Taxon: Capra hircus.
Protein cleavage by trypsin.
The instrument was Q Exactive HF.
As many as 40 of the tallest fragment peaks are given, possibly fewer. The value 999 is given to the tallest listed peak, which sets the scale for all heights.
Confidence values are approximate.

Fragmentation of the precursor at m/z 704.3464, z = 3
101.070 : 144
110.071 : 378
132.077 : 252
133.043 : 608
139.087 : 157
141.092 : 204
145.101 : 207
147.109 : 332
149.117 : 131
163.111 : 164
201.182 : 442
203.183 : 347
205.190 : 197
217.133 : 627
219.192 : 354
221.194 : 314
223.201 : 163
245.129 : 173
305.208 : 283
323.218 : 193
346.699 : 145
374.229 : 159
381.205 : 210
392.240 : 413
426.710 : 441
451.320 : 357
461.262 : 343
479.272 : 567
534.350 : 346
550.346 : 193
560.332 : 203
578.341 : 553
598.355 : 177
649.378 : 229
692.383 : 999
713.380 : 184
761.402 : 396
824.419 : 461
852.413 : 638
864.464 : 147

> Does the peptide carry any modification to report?
Yes. Present: an iTRAQ 8-plex tag on the N-terminus, carbamidomethylation on C5, oxidation on M12 and an iTRAQ 8-plex tag on K13.

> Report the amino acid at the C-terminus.
The residue is lysine (K).

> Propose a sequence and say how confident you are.
#1 [+304.2054]-SSVNC[+57.0215]PFSSQDM[+15.9949]K[+304.2054], probability 0.99

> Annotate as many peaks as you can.
101.070	Q immonium
133.043	C(cam) immonium
305.208	whole tag
392.240	b1
451.320	y1
461.262	b2-18
479.272	b2
534.350	y2-64
550.346	a3
560.332	b3-18
578.341	b3
598.355	y2
649.378	y3-64
692.383	b4
713.380	y3
824.419	y4-17
852.413	b5
864.464	y5-64